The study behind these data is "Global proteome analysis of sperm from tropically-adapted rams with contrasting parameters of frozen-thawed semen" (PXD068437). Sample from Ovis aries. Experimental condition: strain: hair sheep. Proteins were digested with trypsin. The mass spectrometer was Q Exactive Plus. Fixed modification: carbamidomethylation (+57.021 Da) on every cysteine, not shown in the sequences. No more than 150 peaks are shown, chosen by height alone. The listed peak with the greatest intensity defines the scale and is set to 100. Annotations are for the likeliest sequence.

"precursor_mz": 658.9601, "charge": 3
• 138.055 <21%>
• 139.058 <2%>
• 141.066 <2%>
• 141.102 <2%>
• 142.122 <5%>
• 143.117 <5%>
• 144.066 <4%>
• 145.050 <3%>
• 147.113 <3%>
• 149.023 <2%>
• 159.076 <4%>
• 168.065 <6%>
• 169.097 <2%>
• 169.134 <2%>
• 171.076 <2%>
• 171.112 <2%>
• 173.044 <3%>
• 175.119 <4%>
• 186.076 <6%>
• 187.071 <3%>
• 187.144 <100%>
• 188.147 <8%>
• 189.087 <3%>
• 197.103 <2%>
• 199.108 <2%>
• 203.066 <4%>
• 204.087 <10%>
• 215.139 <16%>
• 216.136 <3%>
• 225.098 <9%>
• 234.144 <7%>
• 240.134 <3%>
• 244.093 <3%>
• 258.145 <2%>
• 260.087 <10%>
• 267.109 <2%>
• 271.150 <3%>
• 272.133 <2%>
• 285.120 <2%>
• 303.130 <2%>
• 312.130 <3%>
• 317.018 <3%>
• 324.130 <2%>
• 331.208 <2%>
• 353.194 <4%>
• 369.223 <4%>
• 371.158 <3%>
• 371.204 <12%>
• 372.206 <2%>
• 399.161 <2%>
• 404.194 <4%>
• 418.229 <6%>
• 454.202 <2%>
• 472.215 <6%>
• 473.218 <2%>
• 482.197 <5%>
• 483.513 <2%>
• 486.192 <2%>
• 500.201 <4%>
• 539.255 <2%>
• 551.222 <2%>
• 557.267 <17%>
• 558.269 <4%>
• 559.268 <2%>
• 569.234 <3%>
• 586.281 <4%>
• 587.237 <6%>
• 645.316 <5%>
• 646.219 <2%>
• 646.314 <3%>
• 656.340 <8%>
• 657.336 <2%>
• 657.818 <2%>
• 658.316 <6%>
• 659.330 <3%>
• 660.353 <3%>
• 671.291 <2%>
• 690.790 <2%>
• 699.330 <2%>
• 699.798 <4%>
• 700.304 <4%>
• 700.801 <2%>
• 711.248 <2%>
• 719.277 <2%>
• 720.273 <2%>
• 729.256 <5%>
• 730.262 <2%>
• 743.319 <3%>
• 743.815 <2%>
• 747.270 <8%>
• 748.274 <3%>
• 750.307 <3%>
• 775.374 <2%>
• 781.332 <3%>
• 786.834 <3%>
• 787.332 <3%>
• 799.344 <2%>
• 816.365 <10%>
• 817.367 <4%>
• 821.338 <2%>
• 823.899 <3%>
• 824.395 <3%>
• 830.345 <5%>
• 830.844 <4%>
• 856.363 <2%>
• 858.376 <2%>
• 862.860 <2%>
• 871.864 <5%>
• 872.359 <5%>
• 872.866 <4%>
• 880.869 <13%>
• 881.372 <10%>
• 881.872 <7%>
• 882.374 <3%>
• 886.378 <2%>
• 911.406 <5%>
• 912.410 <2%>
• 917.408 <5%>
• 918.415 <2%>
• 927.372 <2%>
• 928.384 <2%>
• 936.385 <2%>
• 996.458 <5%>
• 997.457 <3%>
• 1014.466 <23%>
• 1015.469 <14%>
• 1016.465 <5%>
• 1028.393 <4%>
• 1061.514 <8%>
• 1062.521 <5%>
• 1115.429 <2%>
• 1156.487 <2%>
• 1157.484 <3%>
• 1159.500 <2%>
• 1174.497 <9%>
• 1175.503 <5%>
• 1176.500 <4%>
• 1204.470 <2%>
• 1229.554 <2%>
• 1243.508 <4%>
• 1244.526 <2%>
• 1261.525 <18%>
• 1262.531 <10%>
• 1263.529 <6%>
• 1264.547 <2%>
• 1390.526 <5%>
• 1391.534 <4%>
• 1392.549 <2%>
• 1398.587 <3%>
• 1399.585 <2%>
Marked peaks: 187.144: a2, 1014.466: y9, 1261.525: y11, 557.267: y5, 215.139: b2, 1015.469: y9 isotope, 880.869: y16++, 371.204: y3, 816.365: y7, 881.372: y16++ isotope, 1262.531: y11 isotope, 1174.497: y10, 225.098: int SH, 188.147: a2 isotope, 656.340: y6, 234.144: y2, 881.872: y16++ 2nd isotope, 1263.529: y11 2nd isotope, 1175.503: y10 isotope, 996.458: y9-H2O, 871.864: y16-H2O++, 872.359: y16-H2O++ isotope, 830.345: y15++, 917.408: y8, 1016.465: y9 2nd isotope, 830.844: y15++ isotope, 353.194: y3-H2O, 699.798: y12++, 700.304: y12++ isotope, 159.076: int GE-CO, 558.269: y5 isotope, 872.866: y16-H2O++ 2nd isotope, 817.367: y7 isotope, 1243.508: y11-H2O, 1176.500: y10 2nd isotope, 147.113: y1, 882.374: y16++ 3rd isotope, 743.319: y13++, 787.332: y14++ isotope, 1398.587: y12, 216.136: y2-H2O, 786.834: y14++, 189.087: int TS, 187.071: int GE, 312.130: int SSH, 997.457: y9-H2O isotope, 267.109: int EH, 399.161: int SSSH, 743.815: y13++ isotope, 171.076: int TS-H2O, 700.801: y12++ 2nd isotope, 690.790: y12-H2O++, 372.206: y3 isotope, 539.255: y5-H2O, 799.344: y7-NH3, 324.130: int GEH, 1399.585: y12 isotope, 199.108: int PT, 918.415: y8 isotope, 171.112: int PT-CO, 1156.487: y10-H2O, 821.338: y15-H2O++, 197.103: int SH-CO, 1159.500: b11, 559.268: y5 2nd isotope
Best match: TLTSSSHSCPTCVGEHSK - almost certain, 99%
Mods: only the fixed ones
Elemental formula: C78H127N25O31S2
Theoretical neutral mass: 1973.8571 Da
Error: +0.7 ppm
Bond coverage: 15 of 17
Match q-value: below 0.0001
Protein's organism: Ovis aries
Measured neutral mass: 1973.858 Da